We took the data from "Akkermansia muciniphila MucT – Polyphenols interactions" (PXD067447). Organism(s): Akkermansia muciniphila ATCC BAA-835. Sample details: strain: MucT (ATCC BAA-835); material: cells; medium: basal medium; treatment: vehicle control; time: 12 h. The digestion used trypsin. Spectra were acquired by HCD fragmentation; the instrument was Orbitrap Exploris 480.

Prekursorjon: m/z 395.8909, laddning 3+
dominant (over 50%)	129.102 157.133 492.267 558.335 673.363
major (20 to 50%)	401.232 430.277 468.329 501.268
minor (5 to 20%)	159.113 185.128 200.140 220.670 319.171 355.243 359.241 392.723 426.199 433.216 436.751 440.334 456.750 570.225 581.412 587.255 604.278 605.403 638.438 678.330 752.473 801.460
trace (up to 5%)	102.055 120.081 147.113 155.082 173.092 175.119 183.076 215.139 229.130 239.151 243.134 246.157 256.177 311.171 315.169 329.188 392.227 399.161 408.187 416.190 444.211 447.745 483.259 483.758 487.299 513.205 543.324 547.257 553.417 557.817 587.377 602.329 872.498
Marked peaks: 157.133 a2+ | 673.363 y7+ | 492.267 y10-H2O++ | 558.335 y6+ | 401.232 y8++ | 501.268 y10++ | 430.277 y4+ | 436.751 y9++ | 185.128 b2+ | 801.460 y8+ | 359.241 y3+ | 200.140 int. AK | 392.723 y8-NH3++ | 872.498 y9+ | 392.227 y8-H2O++ | 557.817 y11++ | 246.157 y2+ | 444.211 int. EAKD | 243.134 int. IE | 102.055 immonium E | 229.130 y2-NH3+ | 215.139 int. IE-CO | 315.169 int. AKD
Candidate: AIEAKDGAALRA
ID confidence: 99%
Precursor mass error: -0.4 ppm
Explained intensity: 58%
Backbone bonds with an ion: 9 of 11
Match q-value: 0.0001
From protein: Large ribosomal subunit protein bL20 (rplT, B2ULJ1)
Species: Akkermansia muciniphila
Measured neutral mass: 1184.651 Da
Order taken from the database: G7-A8, R11-A12
Apparently also in the isolation window: VRVIIGNNGSR [z=3] - 175.119 y1+ | 256.177 b2+ | 319.171 y3+ | 355.243 b3+ | 433.216 y4+ | 468.329 b4+ | 547.257 y5+ | 581.412 b5+ | 604.278 y6+ | 638.438 b6+ | 752.473 b7+